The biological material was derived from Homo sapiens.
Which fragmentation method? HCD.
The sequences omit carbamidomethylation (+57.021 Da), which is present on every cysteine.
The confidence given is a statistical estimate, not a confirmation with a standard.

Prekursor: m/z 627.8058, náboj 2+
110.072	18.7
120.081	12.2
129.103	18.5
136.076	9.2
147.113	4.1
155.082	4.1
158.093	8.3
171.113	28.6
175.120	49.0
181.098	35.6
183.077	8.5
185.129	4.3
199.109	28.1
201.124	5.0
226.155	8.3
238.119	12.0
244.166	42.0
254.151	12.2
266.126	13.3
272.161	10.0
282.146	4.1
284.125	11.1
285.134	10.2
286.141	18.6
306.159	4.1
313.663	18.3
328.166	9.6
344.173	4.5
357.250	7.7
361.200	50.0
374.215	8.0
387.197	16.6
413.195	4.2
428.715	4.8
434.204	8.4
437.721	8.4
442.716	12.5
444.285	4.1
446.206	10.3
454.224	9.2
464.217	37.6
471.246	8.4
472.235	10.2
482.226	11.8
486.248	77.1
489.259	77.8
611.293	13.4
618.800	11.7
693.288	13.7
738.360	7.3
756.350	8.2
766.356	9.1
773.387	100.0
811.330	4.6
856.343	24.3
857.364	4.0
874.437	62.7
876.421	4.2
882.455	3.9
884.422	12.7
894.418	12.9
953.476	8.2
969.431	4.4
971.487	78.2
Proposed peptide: (-17.03)-QATPTFHQWR (99%)
Mods: cyclisation to pyroglutamate on the N-terminus; Formula: C58H79N17O15; Matched intensity: 72%; Protein: Ena/VASP-like protein (EVL, Q9UI08); Location: 73-82; Protein's organism: Homo sapiens; Residues the ladder does not order: Q1-A2, F6-H7
Ions assigned:
y1	175.12
y2	361.20
y3	489.26
y5	773.39
y5^2	387.20
y6	874.44
y6^2	437.72
y7	971.49
y7^2	486.25
b2	183.08
b3	284.13
b5	482.23
b7	766.36
b8	894.42
y1-NH3	158.09
y2-NH3	344.17
y3-H2O	471.25
y3-NH3	472.24
y6-H2O^2	428.72
y7-H2O	953.48
b5-H2O	464.22
a2	155.08
a7	738.36
prec-H2O^2	618.80
int TP-CO	171.11
int TP-H2O	181.10
int TP	199.11
int HQ	266.13
int FH	285.13
int FHQ	413.20
int PTFHQ	611.29
imm. H	110.07
imm. F	120.08